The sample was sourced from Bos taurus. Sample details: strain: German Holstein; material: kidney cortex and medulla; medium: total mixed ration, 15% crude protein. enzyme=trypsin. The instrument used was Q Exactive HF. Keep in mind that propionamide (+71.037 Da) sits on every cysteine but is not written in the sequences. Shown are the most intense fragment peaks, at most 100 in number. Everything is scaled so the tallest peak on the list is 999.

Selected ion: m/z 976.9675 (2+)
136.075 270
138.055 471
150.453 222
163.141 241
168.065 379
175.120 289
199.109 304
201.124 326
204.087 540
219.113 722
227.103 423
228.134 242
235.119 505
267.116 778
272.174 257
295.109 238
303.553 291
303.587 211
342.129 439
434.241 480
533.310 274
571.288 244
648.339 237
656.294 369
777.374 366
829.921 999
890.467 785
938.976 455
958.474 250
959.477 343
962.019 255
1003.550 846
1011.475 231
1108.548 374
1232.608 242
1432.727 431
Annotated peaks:
ion	m/z
immonium Y	136.075
a(2)	267.116
b(2)	295.109
int(PED)	342.129
y(3)	434.241
y(4)	533.310
y(5)	648.339
int(PEDSNL)	656.294
y(6)	777.374
y(14)++	829.921
y(7)	890.467
y(8)	1003.550
y(12)	1432.727
ID: YMPEDSNLILEDVTWK
Confidence in the match: secure, 99%
Close rivals: none found
Mods: none
Chemical formula: C88H133N19O29S
Share of listed intensity explained: 45%
Backbone bonds with an ion: 8 of 15
Order not shown by the fragments: Y1-M2, P3-E4, D5-L8, T14-K16